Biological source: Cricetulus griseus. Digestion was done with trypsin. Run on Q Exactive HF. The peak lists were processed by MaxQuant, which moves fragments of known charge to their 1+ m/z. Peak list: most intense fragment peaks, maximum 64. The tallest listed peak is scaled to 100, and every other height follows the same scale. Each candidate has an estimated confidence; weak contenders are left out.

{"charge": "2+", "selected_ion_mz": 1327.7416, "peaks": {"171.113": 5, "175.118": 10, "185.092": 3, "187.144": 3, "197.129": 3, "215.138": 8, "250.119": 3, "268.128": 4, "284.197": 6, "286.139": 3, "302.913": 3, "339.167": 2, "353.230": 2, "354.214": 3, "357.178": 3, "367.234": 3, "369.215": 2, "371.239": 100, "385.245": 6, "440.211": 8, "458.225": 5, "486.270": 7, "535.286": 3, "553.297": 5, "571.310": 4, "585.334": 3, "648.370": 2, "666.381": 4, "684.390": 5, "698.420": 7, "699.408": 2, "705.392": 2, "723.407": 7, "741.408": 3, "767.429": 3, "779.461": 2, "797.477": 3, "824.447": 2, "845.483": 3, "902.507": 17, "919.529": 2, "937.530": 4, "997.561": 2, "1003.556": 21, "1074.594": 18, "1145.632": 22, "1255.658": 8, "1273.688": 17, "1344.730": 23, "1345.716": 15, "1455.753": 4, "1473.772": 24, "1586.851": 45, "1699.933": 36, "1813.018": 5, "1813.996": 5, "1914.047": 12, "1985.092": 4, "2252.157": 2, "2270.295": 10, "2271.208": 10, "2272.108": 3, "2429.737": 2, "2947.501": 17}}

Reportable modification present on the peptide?
Negative.

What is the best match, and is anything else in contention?
GLLTPSTATLLLEAQAATGFLVDPVR (confidence 99%)

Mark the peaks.
371.239,y3
1586.851,y15
1699.933,y16
1473.772,y14
1344.730,y13
1145.632,y11
1003.556,y9
1074.594,y10
1273.688,y12
902.507,y8
1914.047,y18
175.118,y1
215.138,int LT
486.270,y4
723.407,b8-H2O
698.420,y6
284.197,b3
385.245,b4
458.225,int PSTAT
1813.018,y17
171.113,b2
571.310,int PSTATL
1455.753,y14-H2O
268.128,int TPS-H2O
937.530,b10-H2O
1985.092,y19
354.214,y3-NH3
357.178,int PSTA
197.129,int PV
585.334,y5
367.234,b4-H2O
185.092,int PS
845.483,y7
286.139,int TPS
741.408,b8
187.144,int LT-CO
353.230,y3-H2O
824.447,b9-H2O

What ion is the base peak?
Identity of m/z 371.239: y3 - the last 3 residues (PVR), charge 1+.

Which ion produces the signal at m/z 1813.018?
m/z 1813.018 is identified as y17, representing the last 17 residues (LLLEAQAATGFLVDPVR), charge 1+.

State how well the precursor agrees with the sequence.
With a calculated m/z of 1327.7418, the error comes to -0.2 ppm.